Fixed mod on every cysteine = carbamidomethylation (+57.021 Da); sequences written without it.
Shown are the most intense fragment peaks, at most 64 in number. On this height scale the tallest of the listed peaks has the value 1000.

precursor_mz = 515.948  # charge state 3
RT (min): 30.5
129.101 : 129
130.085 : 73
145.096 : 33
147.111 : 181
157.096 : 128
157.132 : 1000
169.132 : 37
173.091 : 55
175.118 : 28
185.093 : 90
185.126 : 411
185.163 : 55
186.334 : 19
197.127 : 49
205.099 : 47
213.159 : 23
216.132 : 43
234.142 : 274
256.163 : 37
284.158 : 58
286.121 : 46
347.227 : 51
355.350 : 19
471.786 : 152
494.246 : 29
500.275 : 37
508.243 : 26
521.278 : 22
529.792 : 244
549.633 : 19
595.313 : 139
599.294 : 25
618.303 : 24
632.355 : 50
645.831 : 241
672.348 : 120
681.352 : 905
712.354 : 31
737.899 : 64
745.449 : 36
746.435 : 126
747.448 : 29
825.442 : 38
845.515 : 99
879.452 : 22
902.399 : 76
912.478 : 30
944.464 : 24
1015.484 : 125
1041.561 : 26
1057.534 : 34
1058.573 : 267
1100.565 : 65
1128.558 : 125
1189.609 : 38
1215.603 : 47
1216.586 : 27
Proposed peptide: ALATMPSREELLSK
Estimated confidence: near certain
PTMs: none
Molecular formula: C66H116N18O22S
Calculated monoisotopic mass: 1544.8232 Da
Share of listed intensity explained: 70%
Bonds covered: 8 of 13
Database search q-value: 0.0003
Observed mass: 1544.822 Da
Order taken from the database: P6-L11
Peak identities:
129.101: y1-H2O
130.085: y1-NH3
145.096: internal-AT-CO
147.111: y1
157.132: a2
173.091: internal-AT
185.126: b2
216.132: y2-H2O
234.142: y2
256.163: b3
347.227: y3
521.278: y9-NH3^2
529.792: y9^2
595.313: y10^2
645.831: y11^2
672.348: y12-H2O^2
681.352: y12^2
712.354: internal-PSREEL
737.899: y13^2
1041.561: y9-NH3
1058.573: y9
1189.609: y10

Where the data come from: Enzyme used for proteolysis: trypsin. Instrument used: Orbitrap Exploris 480. Fragmentation used: HCD.